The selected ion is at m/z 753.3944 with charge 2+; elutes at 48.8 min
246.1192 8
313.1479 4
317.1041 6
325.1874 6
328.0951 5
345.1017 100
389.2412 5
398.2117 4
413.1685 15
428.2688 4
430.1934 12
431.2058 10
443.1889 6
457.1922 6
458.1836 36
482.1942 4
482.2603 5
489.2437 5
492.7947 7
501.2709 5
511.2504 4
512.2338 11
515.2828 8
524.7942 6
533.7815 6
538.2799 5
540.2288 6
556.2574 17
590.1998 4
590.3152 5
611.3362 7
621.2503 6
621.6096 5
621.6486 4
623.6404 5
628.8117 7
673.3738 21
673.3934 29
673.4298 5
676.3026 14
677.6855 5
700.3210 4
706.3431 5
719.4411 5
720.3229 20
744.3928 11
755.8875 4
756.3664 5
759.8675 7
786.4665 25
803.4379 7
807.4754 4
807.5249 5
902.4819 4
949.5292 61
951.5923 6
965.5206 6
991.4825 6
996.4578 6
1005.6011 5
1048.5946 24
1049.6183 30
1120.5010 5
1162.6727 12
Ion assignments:
  786.4665 y7
  949.5292 y8 +Y
  1048.5946 y9 +V
  345.1017 b3 +NDN[+0.9840]
  458.1836 b4 +I
  720.3229 b6 +VY
  540.2288 b5-17
  317.1041 a3
  430.1934 a4
  744.3928 precursor-18^2
Possible identities:
1. NDN[+0.9840]IVYIGDLIQK, 60%
2. N[+0.9840]DNIVYIGDLIQK, 30%
The doubt is over which residue is modified.
From protein: DNA-directed RNA polymerase subunit alpha (rpoA, B8H4F8)
Location: 273-285
Protein's organism: Caulobacter vibrioides
Observed mass: 1504.774 Da

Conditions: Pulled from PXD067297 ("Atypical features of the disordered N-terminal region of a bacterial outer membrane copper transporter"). Sample: Caulobacter vibrioides NA1000. Recorded for this sample: strain: NA1000; medium: PYE. The enzyme used for digestion was trypsin. Instrument used: timsTOF Pro.